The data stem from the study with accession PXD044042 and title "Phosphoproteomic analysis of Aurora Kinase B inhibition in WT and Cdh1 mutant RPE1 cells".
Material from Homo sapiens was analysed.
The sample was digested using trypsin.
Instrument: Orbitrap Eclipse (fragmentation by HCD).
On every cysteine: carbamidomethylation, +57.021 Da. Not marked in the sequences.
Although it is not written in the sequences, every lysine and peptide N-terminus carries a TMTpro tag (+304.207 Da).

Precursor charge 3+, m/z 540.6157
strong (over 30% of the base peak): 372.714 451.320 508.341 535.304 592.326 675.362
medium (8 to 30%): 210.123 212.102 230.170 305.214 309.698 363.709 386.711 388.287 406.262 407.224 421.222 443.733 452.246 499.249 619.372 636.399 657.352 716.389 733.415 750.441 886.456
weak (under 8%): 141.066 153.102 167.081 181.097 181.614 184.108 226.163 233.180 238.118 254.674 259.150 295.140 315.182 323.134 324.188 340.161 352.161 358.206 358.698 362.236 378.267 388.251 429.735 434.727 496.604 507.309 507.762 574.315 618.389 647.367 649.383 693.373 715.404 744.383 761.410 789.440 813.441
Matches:
#1 TEGT(ph)PNQGK (near certain, 99%)
Chemical formula: C53[13C]14H113N14[15N]4O25P
Precursor error: +2.5 ppm
Matched intensity: 53%
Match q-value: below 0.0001
Organism: Homo sapiens
Measured neutral mass: 1618.825 Da
Peak labels: 184.108 int PN-CO, 212.102 int PN, 226.163 y1²⁺, 254.674 y2²⁺, 305.214 intact tag, 340.161 int PNQ, 378.267 a1, 406.262 b1, 451.320 y1, 507.309 a2, 508.341 y2, 535.304 b2, 574.315 b3-H2O, 592.326 b3, 618.389 y3-H2O, 619.372 y3-NH3, 636.399 y3, 675.362 b4-H3PO4, 733.415 y4-NH3, 750.441 y4, 886.456 b6-H3PO4